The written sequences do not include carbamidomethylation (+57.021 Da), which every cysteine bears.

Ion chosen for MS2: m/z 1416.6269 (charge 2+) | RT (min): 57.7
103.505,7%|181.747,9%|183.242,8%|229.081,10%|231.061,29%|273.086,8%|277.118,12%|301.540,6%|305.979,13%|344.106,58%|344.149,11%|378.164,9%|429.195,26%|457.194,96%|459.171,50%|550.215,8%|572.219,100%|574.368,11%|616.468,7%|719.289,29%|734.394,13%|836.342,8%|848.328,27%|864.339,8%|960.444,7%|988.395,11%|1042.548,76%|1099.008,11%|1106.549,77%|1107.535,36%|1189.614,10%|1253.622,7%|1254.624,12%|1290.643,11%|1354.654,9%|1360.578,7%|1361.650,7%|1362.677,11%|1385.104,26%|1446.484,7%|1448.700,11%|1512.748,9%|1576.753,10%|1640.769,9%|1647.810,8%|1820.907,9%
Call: (ac)-ADDLDFETGDAGASATFPM(ox)QCSALRK (very strong, 99%)
Modifications: acetylation on the N-terminus and oxidation on M19 | Error: +0.5 ppm | Matched intensity: 72% | Backbone bonds with an ion: 13 of 25 | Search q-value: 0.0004 | Precursor neutral mass: 2831.239 Da | Residues the ladder does not order: A1-D2, T8-A11, G12-A13, S14-A15, P18-Q20, S22-K26
Peaks accounted for:
103.505,7% (?)|181.747,9% (?)|183.242,8% (?)|229.081,10% (b(2))|231.061,29% (int. DD)|273.086,8% (?)|277.118,12% (int. FE)|301.540,6% (?)|305.979,13% (?)|344.106,58% (b(3))|344.149,11% (?)|378.164,9% (int. FET)|429.195,26% (a(4))|457.194,96% (b(4))|459.171,50% (int. DDLD)|550.215,8% (?)|572.219,100% (b(5))|574.368,11% (y(5))|616.468,7% (?)|719.289,29% (b(6))|734.394,13% (y(6))|836.342,8% (?)|848.328,27% (b(7))|864.339,8% (?)|960.444,7% (?)|988.395,11% (b(9)-H2O)|1042.548,76% (y(9)-CH4SO)|1099.008,11% (?)|1106.549,77% (y(9))|1107.535,36% (?)|1189.614,10% (y(10)-CH4SO)|1253.622,7% (y(10))|1254.624,12% (?)|1290.643,11% (?)|1354.654,9% (y(11))|1360.578,7% (?)|1361.650,7% (?)|1362.677,11% (?)|1385.104,26% (?)|1446.484,7% (?)|1448.700,11% (?)|1512.748,9% (y(13))|1576.753,10% (?)|1640.769,9% (y(15))|1647.810,8% (?)|1820.907,9% (?)

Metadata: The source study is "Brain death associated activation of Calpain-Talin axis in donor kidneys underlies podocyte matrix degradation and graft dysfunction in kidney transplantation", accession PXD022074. Sample origin: Homo sapiens. Sample details: run type: fraction series; material: kidney cortex biopsy, pooled; fraction: gel slice 21. The proteins had been digested by trypsin. The peptides were measured on Q Exactive HF.